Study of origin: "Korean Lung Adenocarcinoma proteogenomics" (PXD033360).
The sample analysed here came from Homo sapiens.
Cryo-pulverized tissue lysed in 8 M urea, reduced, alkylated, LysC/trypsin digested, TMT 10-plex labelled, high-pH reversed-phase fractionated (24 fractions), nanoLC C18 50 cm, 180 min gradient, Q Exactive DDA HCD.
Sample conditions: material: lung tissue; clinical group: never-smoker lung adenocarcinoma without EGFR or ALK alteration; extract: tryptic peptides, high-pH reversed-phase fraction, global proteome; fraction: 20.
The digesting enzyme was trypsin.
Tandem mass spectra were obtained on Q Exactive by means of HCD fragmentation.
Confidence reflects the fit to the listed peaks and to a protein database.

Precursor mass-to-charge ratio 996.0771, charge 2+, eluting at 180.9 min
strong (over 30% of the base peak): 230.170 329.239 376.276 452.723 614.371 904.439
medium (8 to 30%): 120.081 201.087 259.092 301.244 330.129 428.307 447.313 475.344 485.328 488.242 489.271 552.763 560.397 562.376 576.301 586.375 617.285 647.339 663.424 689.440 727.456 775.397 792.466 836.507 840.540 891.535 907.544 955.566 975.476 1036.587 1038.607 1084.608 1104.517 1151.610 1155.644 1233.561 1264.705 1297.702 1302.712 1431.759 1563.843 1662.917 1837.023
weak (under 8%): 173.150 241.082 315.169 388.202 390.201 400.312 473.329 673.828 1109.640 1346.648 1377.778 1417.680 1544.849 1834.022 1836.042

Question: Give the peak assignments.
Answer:
m/z 376.276: y1
m/z 447.313: y2
m/z 560.397: y3
m/z 689.440: y4
m/z 836.507: y5
m/z 907.544: y6
m/z 1036.587: y7
m/z 1151.610: y8
m/z 1264.705: y9
m/z 1377.778: y10
m/z 1563.843: y12
m/z 1662.917: y13
m/z 329.239: b1
m/z 428.307: b2
m/z 485.328: b3
m/z 614.371: b4
m/z 727.456: b5
m/z 840.540: b6
m/z 955.566: b7
m/z 1084.608: b8
m/z 1155.644: b9
m/z 1302.712: b10
m/z 1431.759: b11
m/z 1544.849: b12
m/z 301.244: a1
m/z 400.312: a2
m/z 586.375: a4
m/z 201.087: internal EA
m/z 390.201: internal FEL
m/z 120.081: immonium F
m/z 230.170: cleaved tag

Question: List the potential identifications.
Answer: (+229.16)-VVGELLDEAFELAK(+229.16)
Est. probability: 99%
Alternatives: none close

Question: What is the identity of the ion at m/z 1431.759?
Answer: The annotation at m/z 1431.759 is b11, which stands for the first 11 residues (VVGELLDEAFE), charge 1+.

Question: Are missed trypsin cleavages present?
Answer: Missed sites: 0.

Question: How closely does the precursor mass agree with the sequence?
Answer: The m/z calculates to 996.0769, so the error is +0.2 ppm.